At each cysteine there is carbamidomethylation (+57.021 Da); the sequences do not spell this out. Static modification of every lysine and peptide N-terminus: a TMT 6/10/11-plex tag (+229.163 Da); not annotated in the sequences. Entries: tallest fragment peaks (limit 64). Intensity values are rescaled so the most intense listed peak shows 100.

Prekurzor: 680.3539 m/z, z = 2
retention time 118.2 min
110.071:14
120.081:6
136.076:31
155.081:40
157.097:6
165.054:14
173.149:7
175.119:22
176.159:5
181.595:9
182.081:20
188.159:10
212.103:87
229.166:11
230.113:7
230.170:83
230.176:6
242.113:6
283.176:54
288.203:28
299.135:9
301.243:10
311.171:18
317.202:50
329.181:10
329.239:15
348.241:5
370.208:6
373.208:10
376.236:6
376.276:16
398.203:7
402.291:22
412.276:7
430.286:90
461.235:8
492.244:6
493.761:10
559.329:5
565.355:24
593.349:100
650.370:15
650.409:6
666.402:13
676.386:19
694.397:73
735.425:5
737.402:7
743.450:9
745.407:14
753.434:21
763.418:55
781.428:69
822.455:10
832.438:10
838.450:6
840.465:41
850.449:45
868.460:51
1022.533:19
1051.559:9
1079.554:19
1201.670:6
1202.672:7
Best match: SLYTSSPGGVY
Probability: 99%
Could also be: n/a
PTMs: only the fixed ones
Chemical formula: C59[13C]4H95N12[15N]O20
Theoretical neutral mass: 1358.6921 Da
Error: +0.9 ppm
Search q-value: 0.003
Observed mass: 1358.693 Da
Specificity: one end was not made by the enzyme
Ions assigned:
136.076	Imm-Y
155.081	int(PG)
157.097	int(GV)
182.081	y1
212.103	int(PGG)
230.170	tag ion
242.113	int(SPG)
299.135	int(SPGG)
311.171	int(PGGV)
317.202	b1
402.291	a2
412.276	b2-H2O
430.286	b2
492.244	y5
565.355	a3
593.349	b3
666.402	a4
676.386	b4-H2O
694.397	b4
753.434	a5
763.418	b5-H2O
781.428	b5
840.465	a6
850.449	b6-H2O
868.460	b6
1022.533	b8
1051.559	a9
1079.554	b9

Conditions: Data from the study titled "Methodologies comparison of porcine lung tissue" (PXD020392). Taxon: Sus scrofa domesticus. The sample: material: lung tissue; tmt mix: control and hydrogen sulfide inhalation lung samples; fraction: fraction 4. Protease used: trypsin. Acquisition details: instrument Orbitrap Fusion Lumos, fragmentation HCD.